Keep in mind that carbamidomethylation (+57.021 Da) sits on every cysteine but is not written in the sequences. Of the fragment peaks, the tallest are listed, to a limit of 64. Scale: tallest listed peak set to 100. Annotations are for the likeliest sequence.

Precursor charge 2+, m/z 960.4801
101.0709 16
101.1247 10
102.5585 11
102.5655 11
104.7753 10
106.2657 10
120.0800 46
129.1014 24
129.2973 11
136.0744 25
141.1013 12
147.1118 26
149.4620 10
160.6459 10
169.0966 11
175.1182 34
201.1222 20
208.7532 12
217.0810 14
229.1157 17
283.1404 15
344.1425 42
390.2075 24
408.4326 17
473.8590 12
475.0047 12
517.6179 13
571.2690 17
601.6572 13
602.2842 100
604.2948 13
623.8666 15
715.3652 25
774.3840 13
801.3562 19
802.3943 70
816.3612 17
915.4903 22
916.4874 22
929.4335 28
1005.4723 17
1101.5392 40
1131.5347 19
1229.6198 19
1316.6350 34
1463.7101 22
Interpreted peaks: [(175.12, "y(1) +R"), (390.21, "y(3) +SQ"), (602.28, "y(5) +PD"), (715.37, "y(6) +L"), (802.39, "y(7) +S"), (915.49, "y(8) +L"), (1229.62, "y(10) +QW"), (1316.64, "y(11) +S"), (1463.71, "y(12) +F"), (229.12, "b(2) +LD"), (344.14, "b(3) +D"), (604.29, "b(5) +LF"), (1005.47, "b(8) +SQW"), (801.36, "b(7)-H2O"), (1101.54, "b(9)-NH3"), (201.12, "a(2)"), (101.07, "imm(Q)"), (120.08, "imm(F)"), (916.49, "y(8) isotope")]
Likeliest peptide: LDDLFSQWLSLPDSQR, 99%
Modifications: none
Elemental formula: C86H130N22O28
Bond coverage: 11 of 15
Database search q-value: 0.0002
Residues the ladder does not order: L1-D2, Q7-W8, P12-D13, S14-Q15

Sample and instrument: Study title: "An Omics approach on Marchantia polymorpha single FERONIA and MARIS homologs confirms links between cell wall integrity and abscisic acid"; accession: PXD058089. Source organism: Marchantia polymorpha. Recorded for this sample: run type: fraction series; material: thallus with rhizoids; pooled conditions: Tak-1, Tak-2, Mpfer-1, Mpmri-1; extract: strong cation exchange fractionation; fraction: SCX fraction 6. Peptides were generated by digestion with trypsin. Fragmentation by HCD; spectra measured on Q Exactive Plus.